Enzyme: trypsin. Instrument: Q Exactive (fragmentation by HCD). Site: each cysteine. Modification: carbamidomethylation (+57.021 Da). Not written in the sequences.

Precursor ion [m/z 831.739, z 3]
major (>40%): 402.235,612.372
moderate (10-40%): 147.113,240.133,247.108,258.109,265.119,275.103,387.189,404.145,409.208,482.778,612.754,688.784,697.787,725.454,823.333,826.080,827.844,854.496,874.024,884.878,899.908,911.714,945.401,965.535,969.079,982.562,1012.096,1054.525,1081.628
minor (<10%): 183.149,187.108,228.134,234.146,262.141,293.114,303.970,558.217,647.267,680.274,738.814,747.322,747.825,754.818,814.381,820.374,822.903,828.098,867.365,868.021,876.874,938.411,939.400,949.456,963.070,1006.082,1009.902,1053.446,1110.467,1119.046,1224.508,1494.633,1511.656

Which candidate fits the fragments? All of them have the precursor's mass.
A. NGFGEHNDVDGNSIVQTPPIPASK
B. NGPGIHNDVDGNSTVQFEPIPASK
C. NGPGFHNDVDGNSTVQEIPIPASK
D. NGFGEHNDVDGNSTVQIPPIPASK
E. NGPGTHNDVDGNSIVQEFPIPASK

C - NGPGFHNDVDGNSTVQEIPIPASK. Matches (b and y ions) = 4 for A, 4 for B, 16 for C, 4 for D and 4 for E.

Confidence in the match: near certain
What each peak is: y1+ 147.113, int VQ 228.134, y2+ 234.146, int QE 258.109, y4+ 402.235, y9-H2O++ 482.778, y6+ 612.372, b12++ 612.754, b13-H2O++ 647.267, b14-H2O++ 697.787, y7+ 725.454, b15-H2O++ 747.322, b15-NH3++ 747.825, b16++ 820.374, y8+ 854.496, b17++ 884.878, b9+ 938.411, y9-NH3+ 965.535, y9+ 982.562, b10+ 1053.446, y10+ 1081.628, b11+ 1110.467, b12+ 1224.508, b15-NH3+ 1494.633, b15+ 1511.656